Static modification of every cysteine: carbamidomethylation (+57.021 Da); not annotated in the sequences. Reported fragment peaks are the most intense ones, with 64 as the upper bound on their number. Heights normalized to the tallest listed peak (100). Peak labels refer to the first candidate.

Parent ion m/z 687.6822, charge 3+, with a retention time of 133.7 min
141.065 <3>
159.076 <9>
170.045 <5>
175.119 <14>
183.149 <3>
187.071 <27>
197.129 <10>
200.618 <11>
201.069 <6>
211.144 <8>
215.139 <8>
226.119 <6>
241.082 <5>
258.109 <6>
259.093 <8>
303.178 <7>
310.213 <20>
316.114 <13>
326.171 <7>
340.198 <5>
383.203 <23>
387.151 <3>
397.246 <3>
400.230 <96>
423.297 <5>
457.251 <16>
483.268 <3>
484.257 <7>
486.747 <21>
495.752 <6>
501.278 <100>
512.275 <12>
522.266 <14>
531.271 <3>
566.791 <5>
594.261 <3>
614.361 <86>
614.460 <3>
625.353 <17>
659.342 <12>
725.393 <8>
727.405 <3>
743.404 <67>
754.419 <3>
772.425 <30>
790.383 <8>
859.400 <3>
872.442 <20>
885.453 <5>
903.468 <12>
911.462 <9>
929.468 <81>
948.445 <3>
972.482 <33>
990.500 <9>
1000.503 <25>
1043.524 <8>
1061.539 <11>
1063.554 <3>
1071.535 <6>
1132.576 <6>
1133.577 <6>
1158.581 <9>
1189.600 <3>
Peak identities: y5 = 501.278, y4 = 400.230, y6 = 614.361, y9 = 929.468, y7 = 743.404, b9-H2O = 972.482, b7 = 772.425, int(GE) = 187.071, y10 = 1000.503, y4-NH3 = 383.203, y8 = 872.442, b3 = 310.213, b6 = 625.353, y1 = 175.119, int(GEE) = 316.114, b8 = 903.468, int(PVLSDF) = 659.342, int(PVLSD) = 512.275, b10 = 1061.539, y4++ = 200.618, int(PV) = 197.129, b9 = 990.500, int(SA) = 159.076, y9-H2O = 911.462, y12 = 1158.581, b10-H2O = 1043.524, int(IT) = 215.139, y7-H2O = 725.393, b2 = 211.144, int(EE) = 259.093, y3 = 303.178, y5-NH3 = 484.257, int(AGE) = 258.109, y11 = 1071.535, b11 13C = 1133.577, int(PGA) = 226.119, b11 = 1132.576, b8-H2O = 885.453, b4 = 423.297, int(EE-H2O) = 241.082, int(AGEE) = 387.151, int(PVLS) = 397.246, a2 = 183.149, b7-H2O = 754.419, y5-H2O = 483.268, int(SA-H2O) = 141.065, b12 = 1189.600
Ranking:
1) LPVLSDFMSAAGEEITPGAR: confident
Elemental formula: C90H145N23O30S; Calculated mass: 2060.0248 Da; Mass error: -0.0 ppm; Bond coverage: 16 of 19; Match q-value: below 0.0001; Source protein: ABC-type dipeptide transport system, ATPase component (dppD, Q6MNM5); Position in protein: 270-289; Protein's organism: Bdellovibrio bacteriovorus; Neutral mass: 2060.025 Da

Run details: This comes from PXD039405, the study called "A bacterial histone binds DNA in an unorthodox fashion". The sample: organism: Bdellovibrio bacteriovorus; material: cells; extract: whole cell extract; method: Q Exactive, HCD, 120 min gradient. The digesting enzyme was trypsin. The spectra were recorded with HCD fragmentation.